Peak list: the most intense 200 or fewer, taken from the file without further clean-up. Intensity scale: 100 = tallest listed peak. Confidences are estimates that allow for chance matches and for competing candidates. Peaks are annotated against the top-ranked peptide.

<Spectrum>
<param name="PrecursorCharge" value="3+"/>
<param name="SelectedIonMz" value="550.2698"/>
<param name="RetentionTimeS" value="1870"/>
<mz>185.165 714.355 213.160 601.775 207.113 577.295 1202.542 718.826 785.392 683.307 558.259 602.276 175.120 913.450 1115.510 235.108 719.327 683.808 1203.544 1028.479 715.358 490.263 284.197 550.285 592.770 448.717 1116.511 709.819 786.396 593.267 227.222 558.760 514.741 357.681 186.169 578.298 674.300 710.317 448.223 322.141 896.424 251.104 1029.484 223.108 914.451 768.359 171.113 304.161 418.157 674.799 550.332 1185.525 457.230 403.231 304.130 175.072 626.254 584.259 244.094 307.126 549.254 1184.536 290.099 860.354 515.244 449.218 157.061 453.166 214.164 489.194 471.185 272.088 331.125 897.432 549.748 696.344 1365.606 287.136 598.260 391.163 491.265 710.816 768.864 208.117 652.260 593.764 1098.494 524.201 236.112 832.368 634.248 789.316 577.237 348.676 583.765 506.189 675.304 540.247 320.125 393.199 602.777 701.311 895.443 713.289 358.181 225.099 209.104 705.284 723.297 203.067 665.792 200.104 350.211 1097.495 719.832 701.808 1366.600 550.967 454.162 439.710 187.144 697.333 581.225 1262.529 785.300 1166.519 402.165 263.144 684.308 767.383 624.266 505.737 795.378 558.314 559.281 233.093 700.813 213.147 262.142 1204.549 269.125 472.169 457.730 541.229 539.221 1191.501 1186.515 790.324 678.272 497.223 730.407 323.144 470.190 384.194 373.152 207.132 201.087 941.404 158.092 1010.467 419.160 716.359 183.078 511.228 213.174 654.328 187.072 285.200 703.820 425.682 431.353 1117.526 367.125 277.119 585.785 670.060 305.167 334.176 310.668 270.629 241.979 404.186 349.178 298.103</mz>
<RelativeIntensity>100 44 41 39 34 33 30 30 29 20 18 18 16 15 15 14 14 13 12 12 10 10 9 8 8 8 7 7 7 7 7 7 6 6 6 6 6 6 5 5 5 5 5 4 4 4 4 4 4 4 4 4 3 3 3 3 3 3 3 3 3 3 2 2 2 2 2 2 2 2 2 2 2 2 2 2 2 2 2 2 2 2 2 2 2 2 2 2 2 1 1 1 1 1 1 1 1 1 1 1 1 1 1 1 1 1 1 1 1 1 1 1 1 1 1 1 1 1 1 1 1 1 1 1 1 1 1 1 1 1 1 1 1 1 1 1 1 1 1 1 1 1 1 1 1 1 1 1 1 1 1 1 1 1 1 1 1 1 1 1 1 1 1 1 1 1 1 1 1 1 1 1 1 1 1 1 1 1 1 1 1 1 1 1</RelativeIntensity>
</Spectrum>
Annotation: 157.061: internal SS-H2O, 158.092: y1-NH3, 171.113: internal VA, 175.072: internal SS, 175.120: y1, 185.165: a2, 186.169: a2 iso1, 200.104: internal QA, 203.067: internal SD, 207.113: internal AY-CO, 208.117: internal AY-CO iso1, 209.104: internal AH, 213.160: b2, 214.164: b2 iso1, 223.108: internal YS-CO, 225.099: internal HS, 233.093: internal YS-H2O, 235.108: internal AY, 236.112: internal AY iso1, 244.094: internal DQ, 251.104: internal YS, 272.088: internal SSD-H2O, 284.197: b3, 285.200: b3 iso1, 287.136: y2-NH3, 290.099: internal SSD, 304.130: internal AYS-H2O, 304.161: y2, 305.167: y2 iso1, 322.141: internal AYS, 323.144: internal AYS iso1, 331.125: internal SDQ, 334.176: internal VAY, 348.676: y6-H2O²⁺, 349.178: y6-H2O²⁺ iso1, 357.681: y6²⁺, 358.181: y6²⁺ iso1, 384.194: y7-H2O²⁺, 393.199: y7²⁺, 402.165: internal SDQA, 403.231: y3, 418.157: internal SSDQ, 419.160: internal SSDQ iso1, 448.223: y8-H2O²⁺, 448.717: y8-NH3²⁺, 449.218: y8-NH3²⁺ iso1, 453.166: internal YSSD, 457.230: y8²⁺, 457.730: y8²⁺ iso1, 490.263: y4, 491.265: y4 iso1, 505.737: y9-H2O²⁺, 514.741: y9²⁺, 515.244: y9²⁺ iso1, 558.259: y10²⁺, 558.760: y10²⁺ iso1, 559.281: y5-H2O, 577.295: y5, 578.298: y5 iso1, 592.770: y11-H2O²⁺, 593.267: y11-H2O²⁺ iso1, 593.764: y11-H2O²⁺ iso2, 601.775: y11²⁺, 602.276: y11²⁺ iso1, 602.777: y11²⁺ iso2, 674.300: y12-H2O²⁺, 674.799: y12-H2O²⁺ iso1, 675.304: y12-H2O²⁺ iso2, 683.307: y12²⁺, 683.808: y12²⁺ iso1, 684.308: y12²⁺ iso2, 696.344: y6-H2O, 697.333: y6-NH3, 709.819: y13-H2O²⁺, 710.317: y13-H2O²⁺ iso1, 710.816: y13-H2O²⁺ iso2, 714.355: y6, 715.358: y6 iso1, 716.359: y6 iso2, 718.826: y13²⁺, 719.327: y13²⁺ iso1, 719.832: y13²⁺ iso2, 767.383: y7-H2O, 768.359: y14²⁺, 768.864: y14²⁺ iso1, 785.392: y7, 786.396: y7 iso1, 895.443: y8-H2O, 896.424: y8-NH3, 897.432: y8-NH3 iso1, 913.450: y8, 914.451: y8 iso1, 1010.467: y9-H2O, 1028.479: y9, 1029.484: y9 iso1, 1097.495: y10-H2O, 1098.494: y10-NH3, 1115.510: y10, 1116.511: y10 iso1, 1184.536: y11-H2O, 1185.525: y11-NH3, 1202.542: y11, 1203.544: y11 iso1, 1204.549: y11 iso2, 1365.606: y12, 1366.600: y12 iso1
Proposed peptide: LVAYSSDQAHSSVER
Match probability: 0.99
Other contenders: none in contention
Modified residues: none
Calculated monoisotopic mass: 1647.7853 Da
Error: +1.4 ppm
Share of listed intensity explained: 88%
Backbone bonds with an ion: 14 of 14
Taxon: Danio rerio
Observed mass: 1647.788 Da
Order not shown by the fragments: none

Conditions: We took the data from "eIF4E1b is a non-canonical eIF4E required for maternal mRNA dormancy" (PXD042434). Source species: Danio rerio. Digestion: trypsin. Which fragmentation method? HCD.